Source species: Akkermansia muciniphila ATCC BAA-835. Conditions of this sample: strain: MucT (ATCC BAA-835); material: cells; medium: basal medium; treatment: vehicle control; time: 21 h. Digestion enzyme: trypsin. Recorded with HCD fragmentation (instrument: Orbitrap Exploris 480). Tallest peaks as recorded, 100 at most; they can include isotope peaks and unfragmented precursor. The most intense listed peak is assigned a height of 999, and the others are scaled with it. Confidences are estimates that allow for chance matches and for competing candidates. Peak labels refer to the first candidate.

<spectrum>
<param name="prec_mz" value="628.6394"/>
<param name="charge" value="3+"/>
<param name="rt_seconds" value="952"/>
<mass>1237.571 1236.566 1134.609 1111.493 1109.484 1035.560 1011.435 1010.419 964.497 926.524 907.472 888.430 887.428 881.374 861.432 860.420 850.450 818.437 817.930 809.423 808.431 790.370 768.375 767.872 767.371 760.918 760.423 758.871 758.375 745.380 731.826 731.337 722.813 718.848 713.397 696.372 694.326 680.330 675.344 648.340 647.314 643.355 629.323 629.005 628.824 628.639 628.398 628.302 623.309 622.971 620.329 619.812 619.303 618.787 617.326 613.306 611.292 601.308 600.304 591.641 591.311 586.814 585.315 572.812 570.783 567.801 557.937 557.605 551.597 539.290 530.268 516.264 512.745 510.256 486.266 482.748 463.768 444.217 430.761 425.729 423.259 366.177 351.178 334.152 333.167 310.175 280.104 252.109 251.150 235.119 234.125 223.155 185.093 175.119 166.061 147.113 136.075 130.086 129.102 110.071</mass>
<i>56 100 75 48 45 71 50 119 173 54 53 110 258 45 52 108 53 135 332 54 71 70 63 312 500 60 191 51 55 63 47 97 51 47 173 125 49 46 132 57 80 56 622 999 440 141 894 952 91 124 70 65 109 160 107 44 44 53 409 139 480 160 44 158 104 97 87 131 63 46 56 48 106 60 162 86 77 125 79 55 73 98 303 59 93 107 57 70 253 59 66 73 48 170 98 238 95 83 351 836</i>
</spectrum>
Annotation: 110.071 imm H, 129.102 y1-H2O, 130.086 y1-NH3, 136.075 imm Y, 147.113 y1, 310.175 y2, 333.167 b3-H2O, 334.152 b3-NH3, 351.178 b3, 423.259 y3, 444.217 y7++, 510.256 internal PSLPD, 512.745 y8++, 557.605 y14+++, 557.937 y14+++ M+1, 618.787 y10++, 622.971 prec-NH3+++, 623.309 prec-NH3+++ M+1, 628.639 prec+++, 647.314 internal PSLPDH, 648.340 b6, 675.344 y5, 718.848 y12++, 722.813 b13-NH3++, 731.337 b13++, 758.375 y13-H2O++, 758.871 y13-H2O++ M+1, 767.371 y13++, 767.872 y13++ M+1, 768.375 y13++ M+2, 790.370 y6, 860.420 b8, 887.428 y7, 888.430 y7 M+1, 1236.566 y10, 1237.571 y10 M+1
ID: VNHPSLPDHPDHDLYK
Reliability: near certain
PTMs: none
Formula: C84H122N24O26
Explained intensity: 35%
Cleavages seen: 11 of 15
Protein's organism: Akkermansia muciniphila
Order not shown by the fragments: V1-N2, S5-L6, P7-D8, H12-D13
Probable second peptide in the scan: LHDKGSIGIGGHINPVDR [z=3] - 175.119 y1, 251.150 b2, 366.177 b3, 486.266 y4, 713.397 y6, 808.431 b8, 850.450 y7, 907.472 y8, 964.497 y9, 1035.560 b11, 1134.609 y11